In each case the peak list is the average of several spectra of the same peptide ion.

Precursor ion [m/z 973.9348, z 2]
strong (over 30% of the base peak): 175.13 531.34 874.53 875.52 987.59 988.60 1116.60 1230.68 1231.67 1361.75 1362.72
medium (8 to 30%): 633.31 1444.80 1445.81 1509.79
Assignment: YFQM[+15.9949]MNEIVEDAADVR
Reliability: strong, 85%
PTMs: oxidation on M4; Calculated monoisotopic mass: 1945.8550 Da; Matched intensity: 88%
Peak labels:
y8: 874.53
y5: 531.34
y9: 987.59
y11: 1230.68
y12: 1361.75
y8 isotope: 875.52
y10: 1116.60
y11 isotope: 1231.67
y1: 175.13
y12 isotope: 1362.72
y9 isotope: 988.60

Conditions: Material from Zea mays was analysed. Tandem mass spectra were obtained by HCD. Fragment masses are of low resolution, good to about 0.5 m/z.